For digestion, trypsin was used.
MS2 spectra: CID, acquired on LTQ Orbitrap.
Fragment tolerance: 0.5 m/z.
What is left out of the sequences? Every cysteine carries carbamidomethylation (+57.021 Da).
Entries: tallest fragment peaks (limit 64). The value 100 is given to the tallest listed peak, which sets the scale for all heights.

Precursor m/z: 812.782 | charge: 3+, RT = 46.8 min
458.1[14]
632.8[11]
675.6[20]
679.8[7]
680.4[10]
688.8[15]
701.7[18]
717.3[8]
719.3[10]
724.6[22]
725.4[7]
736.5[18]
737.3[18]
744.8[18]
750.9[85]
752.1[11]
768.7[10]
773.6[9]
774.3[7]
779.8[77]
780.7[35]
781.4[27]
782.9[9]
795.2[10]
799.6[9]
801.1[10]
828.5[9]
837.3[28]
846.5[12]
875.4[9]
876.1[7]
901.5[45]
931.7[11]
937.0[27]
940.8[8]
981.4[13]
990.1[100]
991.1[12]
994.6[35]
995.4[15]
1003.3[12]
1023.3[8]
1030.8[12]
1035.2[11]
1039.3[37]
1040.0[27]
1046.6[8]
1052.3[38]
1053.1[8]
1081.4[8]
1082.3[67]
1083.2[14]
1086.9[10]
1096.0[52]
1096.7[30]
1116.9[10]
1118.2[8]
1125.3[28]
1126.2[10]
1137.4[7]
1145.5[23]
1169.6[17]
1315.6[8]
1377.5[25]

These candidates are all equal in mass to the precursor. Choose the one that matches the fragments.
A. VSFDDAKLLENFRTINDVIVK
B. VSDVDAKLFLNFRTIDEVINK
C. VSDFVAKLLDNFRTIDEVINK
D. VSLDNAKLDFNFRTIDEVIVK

Answer: A, VSFDDAKLLENFRTINDVIVK.

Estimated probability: 0.99
Explained peaks:
- b17^2+, 990.1
- y19^3+, 750.9
- y20^3+, 779.8
- b19^2+, 1096.0
- y8, 901.5
- y18^2+, 1052.3
- b18^2+, 1039.3
- y17^2+, 994.6
- y16^2+, 937.0
- y13^2+, 781.4
- b20^2+, 1145.5
- y12^2+, 724.6
- y20^2+, 1169.6
- b13^2+, 768.7
- b15^2+, 875.4